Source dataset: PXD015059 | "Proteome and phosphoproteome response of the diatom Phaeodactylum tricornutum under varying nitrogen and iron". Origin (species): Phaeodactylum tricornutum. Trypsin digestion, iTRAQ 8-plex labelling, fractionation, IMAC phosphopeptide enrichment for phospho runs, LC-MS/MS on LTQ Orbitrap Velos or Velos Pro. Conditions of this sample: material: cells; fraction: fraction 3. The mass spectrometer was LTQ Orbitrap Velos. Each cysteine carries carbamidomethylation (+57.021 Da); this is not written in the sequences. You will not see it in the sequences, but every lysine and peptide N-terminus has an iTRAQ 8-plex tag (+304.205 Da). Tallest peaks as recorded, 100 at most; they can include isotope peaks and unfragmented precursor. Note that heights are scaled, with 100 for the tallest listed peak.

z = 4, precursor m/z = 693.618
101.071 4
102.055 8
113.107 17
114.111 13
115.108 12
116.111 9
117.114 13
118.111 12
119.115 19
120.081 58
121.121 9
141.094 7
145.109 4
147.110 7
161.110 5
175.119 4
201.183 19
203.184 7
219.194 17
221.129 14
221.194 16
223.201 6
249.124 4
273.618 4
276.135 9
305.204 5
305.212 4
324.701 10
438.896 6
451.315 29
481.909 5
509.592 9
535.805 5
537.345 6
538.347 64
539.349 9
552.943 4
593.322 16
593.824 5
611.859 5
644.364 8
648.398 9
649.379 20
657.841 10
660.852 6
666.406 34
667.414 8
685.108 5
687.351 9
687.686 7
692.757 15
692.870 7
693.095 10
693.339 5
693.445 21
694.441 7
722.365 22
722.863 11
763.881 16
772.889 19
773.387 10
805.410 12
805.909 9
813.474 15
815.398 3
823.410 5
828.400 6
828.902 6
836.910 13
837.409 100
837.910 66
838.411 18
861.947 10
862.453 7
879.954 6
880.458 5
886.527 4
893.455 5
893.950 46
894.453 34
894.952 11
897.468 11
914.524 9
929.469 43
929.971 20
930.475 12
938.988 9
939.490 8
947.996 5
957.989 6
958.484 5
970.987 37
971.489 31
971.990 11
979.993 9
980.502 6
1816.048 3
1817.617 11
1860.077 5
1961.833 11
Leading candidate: GEKM(ox)DEETELATFQSK
Conf.: 99%
Elemental formula: C98[13C]21H195N28[15N]3O41S | Precursor neutral mass: 2770.443 Da | Order not fixed by the main ion series: G1-M4
Labelled peaks: y1 (451.315) | y2 (538.347) | y3 (666.406) | y4 (813.474) | y5 (914.524) | b4 2+ (535.805) | b5 2+ (593.322) | b6 2+ (657.841) | b7 2+ (722.365) | b8 2+ (772.889) | b9 2+ (837.409) | b10 2+ (893.950) | b11 2+ (929.469) | b12 2+ (979.993) | y3-H2O (648.398) | y3-NH3 (649.379) | y3-H2O 2+ (324.701) | b8-H2O 2+ (763.881) | b9-H2O 2+ (828.400) | b12-H2O 2+ (970.987) | internal-TF-CO (221.129) | internal-TF (249.124) | internal-FQ (276.135) | immonium Q (101.071) | immonium E (102.055) | cleaved tag (305.212) | reporter (113.107) | reporter (114.111) | reporter (115.108) | reporter (116.111) | reporter (117.114) | reporter (118.111) | reporter (119.115) | reporter (121.121) | y2 iso1 (539.349) | b5 2+ iso1 (593.824) | y3 iso1 (667.414) | b7 2+ iso1 (722.863) | b8 2+ iso1 (773.387) | b9-H2O 2+ iso1 (828.902) | b9 2+ iso1 (837.910) | b9 2+ iso2 (838.411) | b10 2+ iso1 (894.453) | b10 2+ iso2 (894.952) | b11 2+ iso1 (929.971) | b11 2+ iso2 (930.475) | b12-H2O 2+ iso1 (971.489) | b12-H2O 2+ iso2 (971.990) | b12 2+ iso1 (980.502)